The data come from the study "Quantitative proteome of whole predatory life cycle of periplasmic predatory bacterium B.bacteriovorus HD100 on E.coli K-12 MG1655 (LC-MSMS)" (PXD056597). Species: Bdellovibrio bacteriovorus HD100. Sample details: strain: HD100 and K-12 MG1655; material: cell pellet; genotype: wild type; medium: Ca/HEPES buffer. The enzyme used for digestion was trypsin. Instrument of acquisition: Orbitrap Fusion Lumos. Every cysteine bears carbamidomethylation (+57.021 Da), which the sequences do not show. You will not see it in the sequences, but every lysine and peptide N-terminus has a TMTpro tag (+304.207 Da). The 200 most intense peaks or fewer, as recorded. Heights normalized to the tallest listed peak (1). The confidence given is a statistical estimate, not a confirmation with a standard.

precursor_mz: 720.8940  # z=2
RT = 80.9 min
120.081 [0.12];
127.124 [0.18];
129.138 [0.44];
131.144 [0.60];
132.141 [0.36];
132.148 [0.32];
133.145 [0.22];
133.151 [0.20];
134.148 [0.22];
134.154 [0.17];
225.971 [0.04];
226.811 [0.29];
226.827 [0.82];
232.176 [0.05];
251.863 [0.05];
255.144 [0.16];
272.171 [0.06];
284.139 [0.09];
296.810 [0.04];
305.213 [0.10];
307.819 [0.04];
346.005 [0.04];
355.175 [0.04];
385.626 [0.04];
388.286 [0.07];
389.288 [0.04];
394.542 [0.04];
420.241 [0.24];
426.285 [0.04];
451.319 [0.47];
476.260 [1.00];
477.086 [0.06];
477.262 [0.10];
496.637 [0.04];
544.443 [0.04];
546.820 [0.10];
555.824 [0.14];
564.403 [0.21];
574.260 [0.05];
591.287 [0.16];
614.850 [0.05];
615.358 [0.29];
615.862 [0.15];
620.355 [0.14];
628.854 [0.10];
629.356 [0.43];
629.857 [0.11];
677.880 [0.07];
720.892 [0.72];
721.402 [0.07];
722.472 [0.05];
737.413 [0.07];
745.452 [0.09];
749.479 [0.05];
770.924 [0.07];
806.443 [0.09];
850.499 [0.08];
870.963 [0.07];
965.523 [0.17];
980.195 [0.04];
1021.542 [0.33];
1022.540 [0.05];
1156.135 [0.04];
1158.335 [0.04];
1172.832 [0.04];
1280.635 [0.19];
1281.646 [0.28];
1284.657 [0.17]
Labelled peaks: none
Sequence: unidentified